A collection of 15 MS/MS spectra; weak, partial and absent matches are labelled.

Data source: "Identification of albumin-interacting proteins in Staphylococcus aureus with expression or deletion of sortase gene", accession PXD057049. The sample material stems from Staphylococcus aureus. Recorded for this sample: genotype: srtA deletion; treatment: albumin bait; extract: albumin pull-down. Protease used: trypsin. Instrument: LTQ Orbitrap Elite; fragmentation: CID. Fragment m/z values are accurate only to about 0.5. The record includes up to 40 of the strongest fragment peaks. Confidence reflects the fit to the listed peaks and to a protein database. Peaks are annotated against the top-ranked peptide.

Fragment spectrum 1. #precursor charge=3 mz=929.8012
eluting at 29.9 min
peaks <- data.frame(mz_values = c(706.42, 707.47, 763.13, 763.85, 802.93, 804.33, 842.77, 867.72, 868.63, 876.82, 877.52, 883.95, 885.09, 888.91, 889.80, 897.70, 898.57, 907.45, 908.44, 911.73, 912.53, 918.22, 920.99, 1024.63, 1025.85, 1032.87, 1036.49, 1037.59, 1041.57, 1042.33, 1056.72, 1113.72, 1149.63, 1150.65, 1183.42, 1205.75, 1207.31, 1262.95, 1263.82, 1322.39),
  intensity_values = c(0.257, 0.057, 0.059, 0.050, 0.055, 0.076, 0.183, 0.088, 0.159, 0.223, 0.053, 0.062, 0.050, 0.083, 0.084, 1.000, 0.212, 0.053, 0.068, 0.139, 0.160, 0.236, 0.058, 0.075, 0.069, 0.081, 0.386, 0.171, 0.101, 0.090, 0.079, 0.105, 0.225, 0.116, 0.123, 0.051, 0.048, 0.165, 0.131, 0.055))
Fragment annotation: y6+ (706.42); y9+ +TTQ (1036.49); y10+ +I (1149.63); y18++ (1056.72); y21++ +GKI (1205.75); y21+++ (804.33); y22+++ +N(+0.98) (842.77); b15++ (876.82); b18++ +TTQ (1041.57); b21++ +PAD (1183.42); b8-H2O+ (908.44); b15-H2O++ (867.72); b16-H2O++ (918.22); b18-H2O++ (1032.87); y11+ or y22++ (1262.95); y6+ isotope (707.47); y9+ isotope (1037.59)
Rank 1: YVN(+0.98)GKIYSNKNNELITTQPADFEK
How sure: uncertain, 40%
Other contenders: YVNGKIYSNKN(+0.98)NELITTQPADFEK (outside chance, 10%); YVNGKIYSN(+0.98)KNNELITTQPADFEK (outside chance, 10%); YVNGKIYSNKNN(+0.98)ELITTQPADFEK (outside chance, 5%)
The site of the modification is ambiguous.

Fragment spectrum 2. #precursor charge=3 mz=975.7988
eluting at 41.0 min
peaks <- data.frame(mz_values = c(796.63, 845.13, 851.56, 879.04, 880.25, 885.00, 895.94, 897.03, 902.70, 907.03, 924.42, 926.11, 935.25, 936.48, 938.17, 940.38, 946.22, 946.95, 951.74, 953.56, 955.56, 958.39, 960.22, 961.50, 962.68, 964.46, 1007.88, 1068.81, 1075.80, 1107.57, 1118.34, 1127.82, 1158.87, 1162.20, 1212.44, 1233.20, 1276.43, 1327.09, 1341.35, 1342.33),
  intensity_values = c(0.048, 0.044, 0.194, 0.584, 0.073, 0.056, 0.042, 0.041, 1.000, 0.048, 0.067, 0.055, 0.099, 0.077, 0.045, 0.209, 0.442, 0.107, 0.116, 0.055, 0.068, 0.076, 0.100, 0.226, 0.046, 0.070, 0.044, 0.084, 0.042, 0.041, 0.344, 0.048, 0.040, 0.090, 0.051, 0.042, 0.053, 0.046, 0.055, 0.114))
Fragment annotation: none
Rank 1: not identified

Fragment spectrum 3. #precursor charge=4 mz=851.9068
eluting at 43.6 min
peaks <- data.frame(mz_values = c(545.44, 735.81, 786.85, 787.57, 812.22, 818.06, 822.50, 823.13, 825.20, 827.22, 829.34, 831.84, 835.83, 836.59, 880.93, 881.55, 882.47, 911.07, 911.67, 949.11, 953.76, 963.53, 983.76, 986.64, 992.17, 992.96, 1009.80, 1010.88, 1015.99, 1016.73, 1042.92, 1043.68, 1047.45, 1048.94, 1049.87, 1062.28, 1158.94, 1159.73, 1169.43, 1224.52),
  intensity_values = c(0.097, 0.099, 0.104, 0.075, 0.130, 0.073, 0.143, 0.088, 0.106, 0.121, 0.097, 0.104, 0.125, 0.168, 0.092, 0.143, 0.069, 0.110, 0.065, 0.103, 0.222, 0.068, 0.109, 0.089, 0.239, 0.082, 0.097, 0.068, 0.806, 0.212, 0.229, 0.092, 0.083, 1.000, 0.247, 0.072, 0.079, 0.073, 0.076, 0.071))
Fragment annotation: y15++ (880.93); y22+++ (835.83); y23+++ +H (881.55); y25+++ +ES (953.76); y26+++ +D (992.17); y27+++ +A (1015.99); y28+++ +V (1048.94); b21++ (1158.94); b24+++ +ELC(+71.04) (911.67); y5+ or y9++ (545.44); y14++ or y21+++ (812.22)
Rank 1: TC(+57.02)VADESHAGC(+57.02)EKSLHTLFGDELC(+71.04)KVASLR
How sure: outside chance, 30%

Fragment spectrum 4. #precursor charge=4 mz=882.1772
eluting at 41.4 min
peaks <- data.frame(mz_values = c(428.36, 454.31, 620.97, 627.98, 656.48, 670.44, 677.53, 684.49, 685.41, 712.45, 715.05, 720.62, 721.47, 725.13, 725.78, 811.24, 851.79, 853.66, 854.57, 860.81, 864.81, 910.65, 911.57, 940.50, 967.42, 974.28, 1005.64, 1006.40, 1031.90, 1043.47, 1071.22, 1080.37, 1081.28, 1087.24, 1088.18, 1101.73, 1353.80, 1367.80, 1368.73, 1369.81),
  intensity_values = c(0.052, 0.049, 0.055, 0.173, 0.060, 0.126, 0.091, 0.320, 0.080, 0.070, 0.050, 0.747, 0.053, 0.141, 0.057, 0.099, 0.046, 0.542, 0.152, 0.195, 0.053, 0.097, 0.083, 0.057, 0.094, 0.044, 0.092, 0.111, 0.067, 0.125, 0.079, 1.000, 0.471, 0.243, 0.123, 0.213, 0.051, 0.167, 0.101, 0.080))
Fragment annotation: none
Rank 1: no confident match

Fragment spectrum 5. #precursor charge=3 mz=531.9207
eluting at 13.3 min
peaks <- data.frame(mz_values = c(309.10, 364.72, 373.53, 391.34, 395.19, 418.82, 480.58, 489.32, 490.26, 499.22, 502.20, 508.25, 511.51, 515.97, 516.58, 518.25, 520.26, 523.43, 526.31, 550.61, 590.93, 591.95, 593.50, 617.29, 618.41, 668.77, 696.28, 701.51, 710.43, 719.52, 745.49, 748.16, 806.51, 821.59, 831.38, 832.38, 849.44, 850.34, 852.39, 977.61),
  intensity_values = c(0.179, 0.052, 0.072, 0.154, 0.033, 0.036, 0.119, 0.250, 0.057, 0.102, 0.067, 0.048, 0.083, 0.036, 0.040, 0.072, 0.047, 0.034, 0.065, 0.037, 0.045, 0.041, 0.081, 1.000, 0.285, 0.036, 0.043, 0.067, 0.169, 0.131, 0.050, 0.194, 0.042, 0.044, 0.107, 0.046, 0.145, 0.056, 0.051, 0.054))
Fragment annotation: y3+ +SER (391.34); y4+ +E (520.26); y5+ +P (617.29); y5++ (309.10); y6+ +K (745.49); y9++ +C(+57.02)C(+71.04)T (590.93); y11++ +TR (719.52); y12++ +G (748.16); y12+++ (499.22); b7+ (849.44); b8+ +K (977.61); b8++ (489.32); b7-H2O+ (831.38); b10-H2O++ (593.50); b12++ or y11-H2O++ (710.43); y5+ isotope (618.41); b7-H2O+ isotope (832.38); b7+ isotope (850.34)
Rank 1: VGTRC(+57.02)C(+71.04)TKPESER
How sure: favoured, 65%

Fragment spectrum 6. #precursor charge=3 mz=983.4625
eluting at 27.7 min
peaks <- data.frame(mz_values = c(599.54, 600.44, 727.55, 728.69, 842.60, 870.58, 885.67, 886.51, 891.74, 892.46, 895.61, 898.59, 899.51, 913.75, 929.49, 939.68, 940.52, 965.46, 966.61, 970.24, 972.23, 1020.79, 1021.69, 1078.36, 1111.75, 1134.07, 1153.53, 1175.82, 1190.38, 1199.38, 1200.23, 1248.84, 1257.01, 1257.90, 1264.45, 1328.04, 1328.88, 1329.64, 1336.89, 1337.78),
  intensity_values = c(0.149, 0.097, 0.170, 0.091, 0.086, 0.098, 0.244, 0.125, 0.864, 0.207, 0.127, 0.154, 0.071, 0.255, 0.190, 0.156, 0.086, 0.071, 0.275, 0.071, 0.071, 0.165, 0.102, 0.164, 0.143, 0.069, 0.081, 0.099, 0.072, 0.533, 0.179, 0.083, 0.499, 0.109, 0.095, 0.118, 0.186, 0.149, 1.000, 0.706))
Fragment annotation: y6+ (727.55); y7+ +D (842.60); y9+ +C(+57.02)C(+47.98) (1153.53); y15++ (913.75); y16++ +I (970.24); y17++ +T (1020.79); y18++ +D (1078.36); y20++ +NQ (1199.38); y21++ +D (1257.01); y22++ +C(+57.02) (1336.89); b15++ (898.59); b18++ +C(+57.02)C(+47.98)D (1111.75); b19++ +K (1175.82); y5+ or b15+++ (599.54); y22+++ or b22+++ (891.74); y6+ isotope (728.69)
Rank 1: YIC(+57.02)DNQDTISSKLKEC(+57.02)C(+47.98)DKPLLEK
How sure: uncertain, 40%

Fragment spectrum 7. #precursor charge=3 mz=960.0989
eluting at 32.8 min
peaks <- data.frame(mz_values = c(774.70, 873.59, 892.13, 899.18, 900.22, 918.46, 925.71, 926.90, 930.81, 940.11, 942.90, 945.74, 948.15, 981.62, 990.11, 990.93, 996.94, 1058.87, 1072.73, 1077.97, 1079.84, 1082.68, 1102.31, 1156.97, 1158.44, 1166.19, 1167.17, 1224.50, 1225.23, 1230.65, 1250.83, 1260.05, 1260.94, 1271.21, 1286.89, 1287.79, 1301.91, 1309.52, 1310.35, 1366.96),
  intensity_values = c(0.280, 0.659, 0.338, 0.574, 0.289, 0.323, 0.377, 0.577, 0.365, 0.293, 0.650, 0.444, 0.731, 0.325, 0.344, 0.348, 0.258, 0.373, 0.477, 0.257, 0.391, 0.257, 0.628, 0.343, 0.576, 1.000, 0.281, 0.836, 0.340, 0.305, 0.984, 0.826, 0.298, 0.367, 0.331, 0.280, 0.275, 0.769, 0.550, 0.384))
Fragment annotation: y8+ (981.62); y9+ +T (1082.68); y13++ (774.70); y17++ (990.11); y18++ +H (1058.87); y19++ +S (1102.31); y21++ +DE (1224.50); y22++ +A (1260.05); y23++ +V (1309.52); b16++ (899.18); b19++ +TLF (1079.84); b23++ (1286.89); b24++ +C(+57.02) (1366.96); b18-H2O++ (996.94)
Rank 1: TC(+57.02)VADESHAGC(+57.02)E(+14.02)KSLHTLFGDELC(+57.02)K
How sure: uncertain, 55%
Other contenders: TC(+57.02)VADESHAGC(+57.02)EKSLHTLFGDE(+14.02)LC(+57.02)K (outside chance, 20%); TC(+57.02)VADESHAGC(+57.02)EK(+14.02)SLHTLFGDELC(+57.02)K (outside chance, 5%)
The site of the modification is ambiguous.

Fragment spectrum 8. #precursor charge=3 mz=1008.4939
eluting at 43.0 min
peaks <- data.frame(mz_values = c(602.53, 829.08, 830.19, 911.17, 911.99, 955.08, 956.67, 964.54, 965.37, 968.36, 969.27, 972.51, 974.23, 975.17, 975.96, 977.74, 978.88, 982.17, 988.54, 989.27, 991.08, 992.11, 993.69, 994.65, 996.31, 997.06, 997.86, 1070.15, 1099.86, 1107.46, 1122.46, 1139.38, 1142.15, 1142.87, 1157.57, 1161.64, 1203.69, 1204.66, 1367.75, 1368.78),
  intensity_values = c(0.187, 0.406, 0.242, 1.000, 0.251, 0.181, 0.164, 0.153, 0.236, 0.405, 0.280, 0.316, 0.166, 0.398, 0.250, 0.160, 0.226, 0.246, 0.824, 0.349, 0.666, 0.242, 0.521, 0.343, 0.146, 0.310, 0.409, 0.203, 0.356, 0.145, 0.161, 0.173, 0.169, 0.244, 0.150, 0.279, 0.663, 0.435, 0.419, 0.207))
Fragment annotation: y11+ (1203.69); y11++ (602.53); y15++ (829.08); y18++ +DAI (978.88); y20++ +EK (1107.46); b12+ (1367.75); b16++ (911.17); y11+ isotope (1204.66); b12+ isotope (1368.78)
Rank 1: SHC(+57.02)IAE(+14.02)VEKDAIPENLPPLTADFAEDK
How sure: outside chance, 15%
Other contenders: SHC(+57.02)IAEVE(+14.02)KDAIPENLPPLTADFAEDK (outside chance, 10%); SHC(+57.02)IAEVEKD(+14.02)AIPENLPPLTADFAEDK (outside chance, 5%)
The site of the modification is ambiguous.

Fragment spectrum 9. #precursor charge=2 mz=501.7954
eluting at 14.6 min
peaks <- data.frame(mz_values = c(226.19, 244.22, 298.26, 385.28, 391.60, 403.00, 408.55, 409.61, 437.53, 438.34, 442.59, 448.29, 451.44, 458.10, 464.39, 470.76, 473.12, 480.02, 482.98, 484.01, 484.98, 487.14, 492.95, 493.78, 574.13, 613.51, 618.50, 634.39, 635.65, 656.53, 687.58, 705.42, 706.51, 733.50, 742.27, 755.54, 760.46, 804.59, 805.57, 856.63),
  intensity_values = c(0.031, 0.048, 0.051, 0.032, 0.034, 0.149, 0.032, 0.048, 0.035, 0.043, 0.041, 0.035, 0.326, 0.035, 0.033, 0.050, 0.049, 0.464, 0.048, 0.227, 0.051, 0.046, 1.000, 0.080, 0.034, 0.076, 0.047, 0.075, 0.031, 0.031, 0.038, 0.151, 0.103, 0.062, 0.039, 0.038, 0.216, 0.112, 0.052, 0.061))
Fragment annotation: y5+ (618.50); y6+ +S (705.42); y7+ +V (804.59); y7++ (403.00); y8++ +P (451.44); b3+ +TPV (298.26); b4+ +S (385.28); b6+ +E(+14.02)K (656.53); b7+ +V (755.54); b8+ +T (856.63); y6-H2O+ (687.58); parent-H2O++ (492.95); y7+ isotope (805.57)
Rank 1: TPVSE(+14.02)KVTK
How sure: favoured, 75%
Other contenders: TPVSEK(+14.02)VTK (outside chance, 10%)
The site of the modification is ambiguous.

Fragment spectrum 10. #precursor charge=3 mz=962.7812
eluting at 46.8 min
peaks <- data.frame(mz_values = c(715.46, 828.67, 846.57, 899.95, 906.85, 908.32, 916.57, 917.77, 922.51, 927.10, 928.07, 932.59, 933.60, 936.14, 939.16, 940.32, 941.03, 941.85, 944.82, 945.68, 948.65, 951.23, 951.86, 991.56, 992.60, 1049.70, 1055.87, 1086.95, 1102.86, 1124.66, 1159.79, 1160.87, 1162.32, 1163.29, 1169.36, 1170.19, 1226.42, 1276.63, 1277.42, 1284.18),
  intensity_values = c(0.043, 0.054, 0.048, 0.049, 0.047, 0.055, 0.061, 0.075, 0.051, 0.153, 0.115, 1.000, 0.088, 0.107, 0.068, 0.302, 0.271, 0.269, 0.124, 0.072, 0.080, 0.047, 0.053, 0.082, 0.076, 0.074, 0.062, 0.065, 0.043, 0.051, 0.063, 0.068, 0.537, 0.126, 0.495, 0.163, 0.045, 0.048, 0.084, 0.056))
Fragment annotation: y6+ (715.46); y7+ +L (828.67); y8+ +Y (991.56); y15++ (941.03); y19++ (1169.36); b9+ (1162.32); b15++ (948.65); b9+ isotope (1163.29)
Rank 1: C(+57.02)C(+57.02)TKPESE(+14.02)RMPC(+57.02)TEDYLSLILNR
How sure: outside chance, 25%
Other contenders: C(+57.02)C(+57.02)TKPE(+14.02)SERMPC(+57.02)TEDYLSLILNR (outside chance, 5%); C(+57.02)C(+57.02)TKPESERMPC(+57.02)TE(+14.02)DYLSLILNR (outside chance, 5%)
The site of the modification is ambiguous.

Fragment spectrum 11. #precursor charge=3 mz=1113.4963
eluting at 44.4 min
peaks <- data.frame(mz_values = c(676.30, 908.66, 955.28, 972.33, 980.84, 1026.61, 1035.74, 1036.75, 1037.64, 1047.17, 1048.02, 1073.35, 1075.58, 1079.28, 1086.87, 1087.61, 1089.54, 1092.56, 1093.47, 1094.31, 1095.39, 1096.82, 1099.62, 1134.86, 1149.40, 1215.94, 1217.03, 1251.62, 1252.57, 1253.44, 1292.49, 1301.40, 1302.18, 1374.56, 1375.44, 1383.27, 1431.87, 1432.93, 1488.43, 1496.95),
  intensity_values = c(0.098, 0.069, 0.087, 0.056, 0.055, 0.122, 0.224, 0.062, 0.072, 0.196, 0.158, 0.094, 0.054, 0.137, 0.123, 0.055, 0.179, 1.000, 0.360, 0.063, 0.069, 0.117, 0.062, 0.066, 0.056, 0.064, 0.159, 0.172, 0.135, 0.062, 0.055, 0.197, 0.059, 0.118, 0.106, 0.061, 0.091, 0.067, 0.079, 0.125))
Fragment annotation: y12++ (676.30); y18++ (1035.74); y19++ +D (1092.56); y21++ +FV (1215.94); y23++ +VA (1301.40); y24++ +F (1374.56); y25++ +N (1431.87); y27+++ +M(+15.99)E (1047.17); b8+ (908.66); b21++ (1217.03); y10-H2O+ (1089.54); y18-H2O++ or b27-H2O+++ (1026.61); y22++ or b11-H2O+ (1251.62)
Rank 1: TVM(+15.99)ENFVAFVDKC(+57.02)C(+71.04)AADDKEAC(+57.02)FAVEGPK
How sure: outside chance, 30%

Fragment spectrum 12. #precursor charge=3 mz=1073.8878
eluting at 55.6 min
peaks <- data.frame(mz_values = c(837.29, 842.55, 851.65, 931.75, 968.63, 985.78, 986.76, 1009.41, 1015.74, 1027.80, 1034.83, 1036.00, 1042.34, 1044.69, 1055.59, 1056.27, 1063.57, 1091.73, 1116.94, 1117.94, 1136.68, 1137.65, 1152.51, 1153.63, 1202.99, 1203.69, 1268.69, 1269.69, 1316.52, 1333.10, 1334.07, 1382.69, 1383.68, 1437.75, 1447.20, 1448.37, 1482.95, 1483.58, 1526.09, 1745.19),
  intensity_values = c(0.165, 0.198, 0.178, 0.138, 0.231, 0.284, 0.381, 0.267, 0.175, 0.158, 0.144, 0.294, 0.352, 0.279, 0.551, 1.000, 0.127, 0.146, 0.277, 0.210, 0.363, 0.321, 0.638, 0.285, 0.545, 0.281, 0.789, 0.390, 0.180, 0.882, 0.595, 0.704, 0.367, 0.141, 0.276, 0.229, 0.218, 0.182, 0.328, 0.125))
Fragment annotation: y8+ (968.63); y10+ +PA (1136.68); y13+ +TAQ(+0.98) (1437.75); y15++ +HV (837.29); y19++ (1036.00); y20++ +Y (1116.94); y21++ +A (1152.51); y22++ +T (1202.99); y23++ +M (1268.69); y24++ +E (1333.10); y25++ +V (1382.69); y26++ +E (1447.20); y27++ +A (1482.95); y28++ +S (1526.09); b16++ (842.55); b20++ (1042.34); y10+ isotope (1137.65)
Rank 1: APSAEVEMTAYVILAHVTAQ(+0.98)PAPNPEDLKR
How sure: probable, 85%
Other contenders: APSAEVEMTAYVILAHVTAQPAPN(+0.98)PEDLKR (outside chance, 5%)
The site of the modification is ambiguous.
Precursor mass error: +4.2 ppm

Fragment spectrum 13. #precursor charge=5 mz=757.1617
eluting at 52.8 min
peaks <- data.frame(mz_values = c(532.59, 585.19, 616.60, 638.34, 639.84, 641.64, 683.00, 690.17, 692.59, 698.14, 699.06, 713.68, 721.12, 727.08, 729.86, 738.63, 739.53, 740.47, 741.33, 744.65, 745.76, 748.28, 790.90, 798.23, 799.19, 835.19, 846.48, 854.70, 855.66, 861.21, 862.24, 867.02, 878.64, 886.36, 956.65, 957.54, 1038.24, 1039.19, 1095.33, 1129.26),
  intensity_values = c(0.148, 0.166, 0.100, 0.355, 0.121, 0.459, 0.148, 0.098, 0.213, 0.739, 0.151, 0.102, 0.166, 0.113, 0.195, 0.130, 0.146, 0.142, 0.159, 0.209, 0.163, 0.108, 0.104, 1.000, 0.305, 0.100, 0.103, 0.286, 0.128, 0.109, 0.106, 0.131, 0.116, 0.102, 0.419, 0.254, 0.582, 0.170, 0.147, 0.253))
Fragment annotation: none
Rank 1: unassigned

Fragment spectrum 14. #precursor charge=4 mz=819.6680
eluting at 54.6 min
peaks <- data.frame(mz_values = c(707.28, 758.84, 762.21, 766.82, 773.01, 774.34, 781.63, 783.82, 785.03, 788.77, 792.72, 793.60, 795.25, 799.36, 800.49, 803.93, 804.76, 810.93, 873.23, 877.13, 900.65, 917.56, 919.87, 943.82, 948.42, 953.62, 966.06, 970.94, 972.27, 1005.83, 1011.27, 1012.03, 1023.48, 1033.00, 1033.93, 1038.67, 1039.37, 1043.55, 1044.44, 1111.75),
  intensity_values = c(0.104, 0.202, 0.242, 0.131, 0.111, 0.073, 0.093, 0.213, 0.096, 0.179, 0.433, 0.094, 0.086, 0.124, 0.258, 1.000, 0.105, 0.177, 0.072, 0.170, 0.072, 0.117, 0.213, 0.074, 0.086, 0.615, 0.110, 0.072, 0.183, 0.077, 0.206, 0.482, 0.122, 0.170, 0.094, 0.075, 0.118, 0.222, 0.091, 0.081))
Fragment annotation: none
Rank 1: none found

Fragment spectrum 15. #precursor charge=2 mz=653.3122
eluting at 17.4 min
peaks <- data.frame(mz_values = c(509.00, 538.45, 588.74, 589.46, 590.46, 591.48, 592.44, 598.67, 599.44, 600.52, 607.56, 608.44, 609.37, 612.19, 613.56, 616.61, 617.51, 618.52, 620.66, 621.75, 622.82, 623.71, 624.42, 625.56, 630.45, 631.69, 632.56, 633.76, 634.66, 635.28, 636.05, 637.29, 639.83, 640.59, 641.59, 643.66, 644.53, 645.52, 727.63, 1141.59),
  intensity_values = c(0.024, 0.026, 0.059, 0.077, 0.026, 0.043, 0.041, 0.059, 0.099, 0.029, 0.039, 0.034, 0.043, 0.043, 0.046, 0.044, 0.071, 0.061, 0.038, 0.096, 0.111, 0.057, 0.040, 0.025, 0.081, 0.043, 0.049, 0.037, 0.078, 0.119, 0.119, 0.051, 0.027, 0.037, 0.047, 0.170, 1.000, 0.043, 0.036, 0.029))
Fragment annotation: y5+ (599.44); b9-H2O+ (1141.59); parent-H2O++ (644.53); y5+ isotope (600.52)
Rank 1: EC(+57.02)C(+57.02)EKPLLEK
How sure: uncertain, 55%